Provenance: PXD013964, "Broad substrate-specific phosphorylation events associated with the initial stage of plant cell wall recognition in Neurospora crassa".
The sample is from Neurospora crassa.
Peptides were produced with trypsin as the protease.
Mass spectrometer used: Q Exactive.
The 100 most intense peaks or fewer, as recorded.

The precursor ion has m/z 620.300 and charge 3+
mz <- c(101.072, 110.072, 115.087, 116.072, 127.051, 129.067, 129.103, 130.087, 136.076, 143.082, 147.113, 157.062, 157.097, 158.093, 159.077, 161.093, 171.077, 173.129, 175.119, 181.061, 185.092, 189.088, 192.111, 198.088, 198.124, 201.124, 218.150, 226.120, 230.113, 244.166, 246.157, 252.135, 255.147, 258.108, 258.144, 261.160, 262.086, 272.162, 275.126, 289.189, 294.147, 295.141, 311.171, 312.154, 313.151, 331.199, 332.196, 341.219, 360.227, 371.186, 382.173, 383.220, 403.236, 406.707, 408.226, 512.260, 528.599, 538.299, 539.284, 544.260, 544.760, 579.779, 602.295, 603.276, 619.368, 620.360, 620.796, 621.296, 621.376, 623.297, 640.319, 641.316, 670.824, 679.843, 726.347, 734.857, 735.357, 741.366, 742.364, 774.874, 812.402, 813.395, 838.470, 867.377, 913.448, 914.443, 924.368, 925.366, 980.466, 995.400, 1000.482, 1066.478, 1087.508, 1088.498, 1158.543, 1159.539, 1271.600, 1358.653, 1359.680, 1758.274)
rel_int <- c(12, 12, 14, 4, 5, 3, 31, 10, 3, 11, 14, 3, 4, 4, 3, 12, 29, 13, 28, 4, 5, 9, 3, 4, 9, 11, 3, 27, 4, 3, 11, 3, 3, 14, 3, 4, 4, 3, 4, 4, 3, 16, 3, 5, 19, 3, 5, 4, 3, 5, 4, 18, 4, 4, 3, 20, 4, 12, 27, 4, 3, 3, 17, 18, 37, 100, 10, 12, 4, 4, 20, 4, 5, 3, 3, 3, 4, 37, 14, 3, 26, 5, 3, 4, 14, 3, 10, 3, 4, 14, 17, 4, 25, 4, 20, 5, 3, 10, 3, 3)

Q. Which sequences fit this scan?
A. TSSPQSLASSTATQEHAR (confidence 0.99)

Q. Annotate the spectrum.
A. 101.072 imm Q; 110.072 imm H; 157.097 int(SP-CO); 158.093 y_1-NH3; 159.077 int(AS); 161.093 a_2; 171.077 b_2-H2O; 173.129 int(SL-CO); 175.119 y_1; 185.092 int(SP); 189.088 b_2; 192.111 y_3++; 198.124 int(PQ-CO); 201.124 int(SL); 226.120 int(PQ); 230.113 int(TQ); 246.157 y_2; 258.108 b_3-H2O; 272.162 int(SLA); 295.141 int(SPQ-H2O); 312.154 y_5-NH3++; 313.151 int(SPQ); 371.186 y_6++; 383.220 y_3; 406.707 y_7++; 512.260 y_4; 528.599 y_15+++; 544.260 y_10++; 544.760 y_10++ M+1; 579.779 y_11++; 623.297 y_5-NH3; 640.319 y_5; 670.824 y_13-H2O++; 679.843 y_13++; 734.857 y_14-H2O++; 735.357 y_14-NH3++; 741.366 y_6; 742.364 y_6 M+1; 812.402 y_7; 913.448 y_8; 1000.482 y_9; 1087.508 y_10; 1158.543 y_11; 1159.539 y_11 M+1; 1358.653 y_13